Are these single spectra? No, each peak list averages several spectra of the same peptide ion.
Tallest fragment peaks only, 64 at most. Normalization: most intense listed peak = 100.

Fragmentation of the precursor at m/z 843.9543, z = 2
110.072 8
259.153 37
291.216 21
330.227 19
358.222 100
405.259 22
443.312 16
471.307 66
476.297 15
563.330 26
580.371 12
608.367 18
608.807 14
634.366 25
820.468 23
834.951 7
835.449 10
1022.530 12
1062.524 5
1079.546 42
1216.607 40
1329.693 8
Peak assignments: {"imm(H)": 110.072, "b1": 259.153, "y1": 291.216, "a2": 330.227, "b2": 358.222, "y2": 405.259, "a3": 443.312, "b3": 471.307, "y3": 476.297, "y4": 563.330, "a4": 580.371, "b4": 608.367, "y11²⁺": 608.807, "y5": 634.366, "y7": 820.468, "p-H2O²⁺": 834.951, "p-NH3²⁺": 835.449, "y9": 1022.530, "y10-NH3": 1062.524, "y10": 1079.546, "y11": 1216.607, "y12": 1329.693}
Putative peptide: [iTRAQ4plex]-NVIHGSDSVASANK[iTRAQ4plex]
Confidence in the match: near certain
Also possible: none close
Modified residues: an iTRAQ 4-plex tag on the N-terminus and an iTRAQ 4-plex tag on K14; Molecular formula: C65[13C]6H119N21[15N]2O24; Cleavages seen: 11 of 13

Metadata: organism=Plasmodium falciparum. The technique used to fragment the peptides was HCD.